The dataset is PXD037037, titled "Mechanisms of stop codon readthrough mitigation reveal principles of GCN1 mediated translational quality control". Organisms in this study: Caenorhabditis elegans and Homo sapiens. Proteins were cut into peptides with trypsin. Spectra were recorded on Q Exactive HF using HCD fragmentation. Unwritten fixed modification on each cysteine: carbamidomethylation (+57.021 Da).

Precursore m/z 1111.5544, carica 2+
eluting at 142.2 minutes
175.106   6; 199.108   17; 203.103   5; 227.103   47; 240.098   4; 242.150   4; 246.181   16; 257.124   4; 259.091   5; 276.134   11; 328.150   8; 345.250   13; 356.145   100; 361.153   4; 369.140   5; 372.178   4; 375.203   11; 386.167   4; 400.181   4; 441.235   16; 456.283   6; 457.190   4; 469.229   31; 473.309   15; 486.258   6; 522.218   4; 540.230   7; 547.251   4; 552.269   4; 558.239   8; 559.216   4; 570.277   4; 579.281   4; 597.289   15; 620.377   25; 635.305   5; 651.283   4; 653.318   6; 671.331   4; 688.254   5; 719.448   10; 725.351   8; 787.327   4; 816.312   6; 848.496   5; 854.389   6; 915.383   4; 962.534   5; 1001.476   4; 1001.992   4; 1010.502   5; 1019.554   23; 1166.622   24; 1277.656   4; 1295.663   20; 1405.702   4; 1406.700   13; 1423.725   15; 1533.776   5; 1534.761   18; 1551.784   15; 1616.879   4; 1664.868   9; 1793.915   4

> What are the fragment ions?
mz,ion
246.181,y2+ +VK
345.250,y3+ +V
473.309,y4+ +Q
620.377,y5+ +F
719.448,y6+ +V
848.496,y7+ +E
962.534,y8+ +N
1019.554,y9+ +G
1166.622,y10+ +F
1295.663,y11+ +E
1423.725,y12+ +Q
1551.784,y13+ +Q
1664.868,y14+ +I
1793.915,y15+ +E
1010.502,y17++ +PE
203.103,b2+ +TT
558.239,b5+ +PEE
671.331,b6+ +I
456.283,y4-NH3+
1277.656,y11-H2O+
1405.702,y12-H2O+
1406.700,y12-NH3+
1533.776,y13-H2O+
1534.761,y13-NH3+
1001.992,y17-NH3++
540.230,b5-H2O+
653.318,b6-H2O+
175.106,a2+
199.108,TP internal
227.103,PE internal
242.150,IQ internal
257.124,QQ internal
259.091,EE internal
276.134,FQ internal
328.150,TPE internal
356.145,PEE internal
372.178,EEI internal
375.203,VFQ internal
386.167,QQE internal
400.181,GNEV internal
469.229,PEEI internal
597.289,PEEIQ internal
725.351,PEEIQQ internal

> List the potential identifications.
TTPEEIQQEFGNEVFQVVK 99%

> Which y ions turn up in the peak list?
y2, y3, y4, y5, y6, y7, y8, y9, y10, y11, y12, y13, y14, y15 and y17.

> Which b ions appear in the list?
b2, b5 and b6.